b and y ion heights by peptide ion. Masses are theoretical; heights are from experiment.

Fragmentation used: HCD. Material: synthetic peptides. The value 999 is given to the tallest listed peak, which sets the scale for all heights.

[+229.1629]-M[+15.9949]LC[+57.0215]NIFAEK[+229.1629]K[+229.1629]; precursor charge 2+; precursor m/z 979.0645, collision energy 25
376.276 = 599 = y1,
377.206 = 569 = b1,
490.290 = 320 = b2,
650.320 = 220 = b3,
733.534 = 849 = y2,
764.363 = 200 = b4,
790.965 = 400 = y9(2+),
791.430 = 500 = b9(2+),
877.447 = 759 = b5,
1024.516 = 370 = b6,
1080.682 = 999 = y5,
1095.553 = 240 = b7,
1193.766 = 220 = y6,
1224.595 = 599 = b8,
1307.809 = 280 = y7,
1467.839 = 330 = y8,
1581.853 = 340 = b9

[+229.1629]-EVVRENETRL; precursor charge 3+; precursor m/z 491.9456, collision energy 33
389.251 = 749 = y3,
458.281 = 500 = b2,
543.293 = 999 = b7(2+)

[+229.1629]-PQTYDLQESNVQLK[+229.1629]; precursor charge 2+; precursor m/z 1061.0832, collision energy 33
376.276 = 899 = y1,
455.282 = 400 = b2,
489.360 = 500 = y2,
556.329 = 300 = b3,
617.418 = 450 = y3,
716.487 = 150 = y4,
719.393 = 200 = b4,
830.530 = 100 = y5,
834.419 = 999 = b5,
917.562 = 300 = y6,
947.504 = 250 = b6,
1046.604 = 150 = y7,
1075.562 = 250 = b7,
1174.663 = 100 = y8,
1204.605 = 200 = b8,
1287.747 = 250 = y9,
1291.637 = 50 = b9,
1402.774 = 50 = y10,
1405.680 = 100 = b10,
1504.748 = 100 = b11,
1632.807 = 50 = b12

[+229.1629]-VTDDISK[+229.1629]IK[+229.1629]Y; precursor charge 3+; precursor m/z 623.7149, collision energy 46
182.081 = 20 = y1,
329.239 = 999 = b1,
430.286 = 30 = b2,
539.339 = 150 = y2,
545.313 = 140 = b3,
605.402 = 60 = y6(2+),
609.361 = 40 = b7(2+),
652.423 = 90 = y3,
660.340 = 390 = b4,
662.916 = 30 = y7(2+),
770.953 = 20 = y9(2+),
773.424 = 80 = b5,
860.456 = 70 = b6,
1096.713 = 30 = y5

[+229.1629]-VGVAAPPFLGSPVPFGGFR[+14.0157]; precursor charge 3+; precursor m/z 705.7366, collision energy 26
189.135 = 20 = y1,
347.687 = 240 = y6(2+),
445.748 = 80 = y8(2+),
450.246 = 30 = y4,
489.264 = 40 = y9(2+),
556.366 = 120 = b4,
627.403 = 999 = b5,
694.367 = 450 = y6,
696.377 = 40 = y13(2+),
724.456 = 30 = b6,
744.904 = 250 = y14(2+),
793.436 = 50 = y7,
890.488 = 539 = y8,
968.577 = 270 = b8,
977.520 = 80 = y9,
1034.542 = 350 = y10,
1081.661 = 70 = b9,
1138.682 = 40 = b10,
1147.626 = 40 = y11,
1225.714 = 80 = b11,
1391.747 = 40 = y13

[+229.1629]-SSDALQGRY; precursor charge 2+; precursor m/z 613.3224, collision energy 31
182.081 = 70 = y1,
317.202 = 120 = b1,
338.182 = 20 = y2,
395.204 = 60 = y3,
404.234 = 40 = b2,
519.261 = 999 = b3,
522.785 = 529 = b8(2+),
590.298 = 430 = b4,
636.346 = 40 = y5,
703.382 = 360 = b5,
707.383 = 609 = y6,
822.410 = 30 = y7,
831.441 = 160 = b6,
888.462 = 60 = b7,
909.442 = 80 = y8

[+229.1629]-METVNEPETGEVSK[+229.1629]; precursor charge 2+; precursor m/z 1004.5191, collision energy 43
361.211 = 619 = b1,
376.276 = 430 = y1,
463.308 = 559 = y2,
490.253 = 999 = b2,
562.376 = 280 = y3,
591.301 = 849 = b3,
690.369 = 310 = b4,
748.440 = 140 = y5,
804.412 = 380 = b5,
849.488 = 140 = y6,
933.455 = 200 = b6,
978.531 = 30 = y7,
1030.508 = 10 = b7,
1075.583 = 200 = y8,
1159.550 = 20 = b8,
1204.626 = 20 = y9,
1260.598 = 10 = b9,
1318.669 = 20 = y10,
1446.662 = 20 = b11

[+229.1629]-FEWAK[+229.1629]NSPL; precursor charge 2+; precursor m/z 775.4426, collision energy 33
229.155 = 180 = y2,
316.187 = 40 = y3,
377.239 = 230 = b1,
506.281 = 350 = b2,
560.831 = 200 = b5(2+),
617.853 = 400 = b6(2+),
661.369 = 999 = b7(2+),
692.361 = 140 = b3,
709.895 = 70 = b8(2+),
763.398 = 150 = b4,
787.488 = 150 = y5,
858.525 = 140 = y6,
1044.604 = 160 = y7,
1120.656 = 20 = b5,
1173.646 = 110 = y8,
1234.698 = 30 = b6,
1321.730 = 100 = b7

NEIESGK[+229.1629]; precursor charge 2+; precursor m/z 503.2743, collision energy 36
244.093 = 609 = b2,
357.177 = 110 = b3,
376.276 = 80 = y1,
433.297 = 350 = y2,
520.329 = 709 = y3,
649.372 = 999 = y4,
762.456 = 509 = y5

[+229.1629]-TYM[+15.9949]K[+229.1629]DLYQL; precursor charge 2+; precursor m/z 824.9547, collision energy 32
260.160 = 111 = y2,
331.218 = 347 = b1,
423.224 = 42 = y3,
494.281 = 139 = b2,
499.791 = 55 = b4(2+),
536.308 = 14 = y4,
557.304 = 999 = b5(2+),
613.846 = 430 = b6(2+),
641.317 = 28 = b3,
695.378 = 652 = b7(2+),
759.407 = 819 = b8(2+),
1008.593 = 83 = y6,
1113.601 = 42 = b5,
1155.628 = 28 = y7,
1226.686 = 28 = b6,
1318.691 = 42 = y8,
1389.749 = 28 = b7

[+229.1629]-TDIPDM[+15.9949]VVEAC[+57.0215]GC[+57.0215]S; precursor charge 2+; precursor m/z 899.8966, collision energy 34
266.081 = 320 = y2,
323.102 = 100 = y3,
331.218 = 50 = b1,
446.245 = 769 = b2,
483.133 = 190 = y4,
554.170 = 60 = y5,
559.329 = 999 = b3,
656.382 = 20 = b4,
683.212 = 20 = y6,
771.409 = 400 = b5,
782.281 = 10 = y7,
918.444 = 430 = b6,
1017.512 = 340 = b7,
1116.581 = 160 = b8,
1245.623 = 140 = b9,
1316.661 = 70 = b10